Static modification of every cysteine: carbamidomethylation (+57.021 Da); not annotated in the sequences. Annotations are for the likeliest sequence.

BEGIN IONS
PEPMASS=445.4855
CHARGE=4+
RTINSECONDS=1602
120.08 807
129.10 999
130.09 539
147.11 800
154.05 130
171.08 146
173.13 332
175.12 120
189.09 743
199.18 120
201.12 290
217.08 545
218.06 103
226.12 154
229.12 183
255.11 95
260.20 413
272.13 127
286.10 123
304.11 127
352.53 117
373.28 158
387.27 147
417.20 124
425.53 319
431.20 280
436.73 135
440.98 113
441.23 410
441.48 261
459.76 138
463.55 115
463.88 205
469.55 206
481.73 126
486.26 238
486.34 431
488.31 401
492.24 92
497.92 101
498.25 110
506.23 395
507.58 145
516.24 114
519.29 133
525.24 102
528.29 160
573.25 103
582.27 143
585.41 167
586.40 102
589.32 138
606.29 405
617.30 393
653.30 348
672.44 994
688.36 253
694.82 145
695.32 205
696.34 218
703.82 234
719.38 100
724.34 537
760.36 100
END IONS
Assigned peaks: 120.08 [Imm-F], 129.10 [y1-H2O], 130.09 [y1-NH3], 147.11 [y1], 171.08 [internal TS-H2O], 189.09 [internal TS], 201.12 [internal DI-CO], 229.12 [internal DI], 255.11 [b2-NH3], 260.20 [y2], 272.13 [b2], 352.53 [y9+++], 373.28 [y3], 431.20 [b7++], 440.98 [precursor-H2O++++], 441.23 [precursor-NH3++++], 441.48 [precursor-NH3++++ 13C], 459.76 [y8++], 469.55 [b12+++], 481.73 [b8++], 488.31 [y4], 506.23 [b4], 516.24 [b9-H2O++], 519.29 [y9-H2O++], 525.24 [b9++], 528.29 [y9++], 573.25 [b10-H2O++], 582.27 [b10++], 653.30 [b5], 694.82 [b12-H2O++], 695.32 [b12-H2O++ 13C], 696.34 [a6], 703.82 [b12++], 724.34 [b6], 760.36 [b13++]
Best candidate: DRFSFAHTSNKDIIK
Confidence: 0.99
Modified residues: none | Chemical formula: C79H123N23O24 | Mass error: +1.0 ppm | Explained intensity: 61% | Species: Caenorhabditis elegans | Measured neutral mass: 1777.913 Da | Residues the ladder does not order: D1-R2, F3-S4

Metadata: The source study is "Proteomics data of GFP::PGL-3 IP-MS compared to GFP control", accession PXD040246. The material is from Caenorhabditis elegans. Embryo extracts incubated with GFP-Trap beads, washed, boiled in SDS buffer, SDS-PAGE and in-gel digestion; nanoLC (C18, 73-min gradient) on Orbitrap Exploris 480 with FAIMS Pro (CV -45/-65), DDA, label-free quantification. Sample details: material: embryos; treatment: heat stress (26 °C); extract: GFP-Trap immunoprecipitation. The digest was prepared with trypsin. Which instrument and fragmentation? Orbitrap Exploris 480 and HCD.